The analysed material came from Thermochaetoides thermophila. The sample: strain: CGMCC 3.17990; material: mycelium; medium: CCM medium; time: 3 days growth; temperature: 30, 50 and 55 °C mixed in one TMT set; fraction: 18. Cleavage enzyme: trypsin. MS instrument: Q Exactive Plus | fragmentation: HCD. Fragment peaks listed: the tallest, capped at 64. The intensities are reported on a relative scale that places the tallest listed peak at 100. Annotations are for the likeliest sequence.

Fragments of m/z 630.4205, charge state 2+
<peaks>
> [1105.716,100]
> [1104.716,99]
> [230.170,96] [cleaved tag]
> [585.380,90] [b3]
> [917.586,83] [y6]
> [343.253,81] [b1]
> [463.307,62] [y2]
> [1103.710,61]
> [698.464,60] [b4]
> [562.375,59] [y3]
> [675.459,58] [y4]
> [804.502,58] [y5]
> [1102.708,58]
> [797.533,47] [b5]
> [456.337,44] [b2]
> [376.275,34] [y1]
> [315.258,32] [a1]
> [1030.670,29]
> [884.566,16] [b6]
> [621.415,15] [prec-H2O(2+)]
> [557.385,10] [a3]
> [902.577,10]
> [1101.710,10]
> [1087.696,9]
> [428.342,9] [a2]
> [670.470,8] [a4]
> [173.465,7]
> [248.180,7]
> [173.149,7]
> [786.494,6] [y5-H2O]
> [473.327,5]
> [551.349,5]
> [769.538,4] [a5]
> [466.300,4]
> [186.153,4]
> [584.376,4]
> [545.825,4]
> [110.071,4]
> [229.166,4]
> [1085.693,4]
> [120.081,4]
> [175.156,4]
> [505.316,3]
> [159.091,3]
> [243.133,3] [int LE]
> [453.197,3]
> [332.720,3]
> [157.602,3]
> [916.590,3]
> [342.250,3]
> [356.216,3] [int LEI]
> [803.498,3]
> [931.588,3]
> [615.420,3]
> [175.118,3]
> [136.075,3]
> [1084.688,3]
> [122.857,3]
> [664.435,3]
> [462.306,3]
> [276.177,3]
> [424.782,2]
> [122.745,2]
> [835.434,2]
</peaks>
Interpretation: [TMT6plex]-LLEIVSK[TMT6plex]
Conf.: 0.99
Other possibilities: none in contention
Modified residues: a TMT 6/10/11-plex tag on the N-terminus and a TMT 6/10/11-plex tag on K7 | Chemical formula: C53[13C]8H108N10[15N]2O15 | Calculated monoisotopic mass: 1258.8266 Da | Error: -0.1 ppm | Explained intensity: 64% | Cleavages seen: 6 of 6 | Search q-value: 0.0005 | Source protein: NADPH--cytochrome P450 reductase (cprA, G0S5R5) | Residues: 535-541 | Measured neutral mass: 1258.826 Da | Order taken from the database: none